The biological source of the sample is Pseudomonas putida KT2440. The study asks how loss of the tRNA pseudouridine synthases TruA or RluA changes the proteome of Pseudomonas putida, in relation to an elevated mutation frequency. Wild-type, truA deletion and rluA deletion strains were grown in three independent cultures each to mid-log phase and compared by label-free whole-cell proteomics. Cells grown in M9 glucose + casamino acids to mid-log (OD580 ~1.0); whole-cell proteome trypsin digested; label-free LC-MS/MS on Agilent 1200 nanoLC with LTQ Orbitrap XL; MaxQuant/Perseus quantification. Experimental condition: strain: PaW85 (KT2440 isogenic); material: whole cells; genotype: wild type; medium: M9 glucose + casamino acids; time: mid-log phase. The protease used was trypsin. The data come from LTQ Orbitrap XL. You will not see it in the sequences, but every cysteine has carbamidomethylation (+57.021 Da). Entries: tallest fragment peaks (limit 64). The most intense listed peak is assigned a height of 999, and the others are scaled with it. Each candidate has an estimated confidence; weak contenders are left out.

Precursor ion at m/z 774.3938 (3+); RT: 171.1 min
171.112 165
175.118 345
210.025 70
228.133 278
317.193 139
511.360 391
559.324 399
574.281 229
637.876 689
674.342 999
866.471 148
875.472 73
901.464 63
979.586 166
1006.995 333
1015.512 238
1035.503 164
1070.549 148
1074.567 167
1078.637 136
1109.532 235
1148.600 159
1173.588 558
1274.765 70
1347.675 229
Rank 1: KLVAVGCFCIGTNQVDLEAAR [very high]
Modifications: only the fixed ones
Elemental formula: C99H165N29O31S2
Theoretical neutral mass: 2320.1668 Da
Precursor error: -3.1 ppm
Share of listed intensity explained: 60%
Bond coverage: 10 of 20
Species: Pseudomonas putida
Residues whose order the peaks leave open: K1-V5, G6-F8, G11-T12, Q14-V15, L17-E18
Marked peaks:
175.118 y1
317.193 y3
559.324 y5
674.342 y6
901.464 y8
1015.512 y9
1173.588 y11
511.360 b5
875.472 b8
1035.503 b9
1148.600 b10
171.112 int VA
228.133 int QV